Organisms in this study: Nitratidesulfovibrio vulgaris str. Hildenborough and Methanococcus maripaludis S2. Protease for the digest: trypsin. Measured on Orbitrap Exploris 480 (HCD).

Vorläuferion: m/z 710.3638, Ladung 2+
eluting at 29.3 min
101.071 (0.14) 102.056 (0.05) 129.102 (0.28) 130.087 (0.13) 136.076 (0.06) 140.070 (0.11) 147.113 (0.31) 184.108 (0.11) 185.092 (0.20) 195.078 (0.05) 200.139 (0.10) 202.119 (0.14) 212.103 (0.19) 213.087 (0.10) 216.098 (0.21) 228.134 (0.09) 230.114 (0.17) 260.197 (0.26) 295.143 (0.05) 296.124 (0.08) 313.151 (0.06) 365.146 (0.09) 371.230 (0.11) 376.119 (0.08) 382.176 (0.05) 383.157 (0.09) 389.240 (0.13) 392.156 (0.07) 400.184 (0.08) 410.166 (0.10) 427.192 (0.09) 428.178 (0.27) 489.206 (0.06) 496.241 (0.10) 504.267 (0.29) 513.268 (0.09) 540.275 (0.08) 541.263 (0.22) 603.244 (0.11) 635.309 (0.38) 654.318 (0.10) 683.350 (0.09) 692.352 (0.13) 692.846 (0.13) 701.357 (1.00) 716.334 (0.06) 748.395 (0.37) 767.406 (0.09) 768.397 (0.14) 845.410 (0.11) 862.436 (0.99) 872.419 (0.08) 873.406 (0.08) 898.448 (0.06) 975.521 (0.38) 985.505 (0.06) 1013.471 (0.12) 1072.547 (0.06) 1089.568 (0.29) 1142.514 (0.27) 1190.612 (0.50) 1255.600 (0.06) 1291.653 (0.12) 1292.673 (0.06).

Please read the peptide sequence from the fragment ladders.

The precursor is at m/z 710.3638, its charge is 2+, and its neutral mass is 1418.713 Da.

Here is the y series, read from the C-terminus and starting from water plus a proton (19.018):
y1 147.113: +128.095 = K
y2 260.197: +113.084 = L/I
y3 389.240: +129.043 = E
y4 504.267: +115.027 = D
y5 635.309: +131.042 = M
y6 748.395: +113.086 = L/I
y7 862.436: +114.041 = N
y8 975.521: +113.085 = L/I
y9 1089.568: +114.047 = N
y10 1190.612: +101.044 = T
y11 1291.653: +101.041 = T
End of the y ladder to MH+: 128.07 = Q

The matching sequence is QTTNINLMDEIK, which has a calculated mass of 1418.708 Da. Caveat: nothing in these steps tells L from I.

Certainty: 0.99
Interpreted peaks:
ion	m/z
a1	101.071
Imm-E	102.056
y1-H2O	129.102
y1-NH3	130.087
y1	147.113
int NI-CO	200.139
a2	202.119
b2-H2O	212.103
b2-NH3	213.087
int TN	216.098
int NI	228.134
b2	230.114
y2	260.197
b3-H2O	313.151
y3-H2O	371.230
int MDE	376.119
y3	389.240
b4-H2O	427.192
b4-NH3	428.178
int LMDE	489.206
y4	504.267
b5-H2O	540.275
b5-NH3	541.263
y5	635.309
b6-H2O	654.318
p-H2O 2+	701.357
y6	748.395
b7-H2O	767.406
b7-NH3	768.397
y7-NH3	845.410
y7	862.436
b8-H2O	898.448
y8	975.521
b9-H2O	1013.471
y9-NH3	1072.547
y9	1089.568
b10-H2O	1142.514
y10	1190.612
b11-H2O	1255.600
y11	1291.653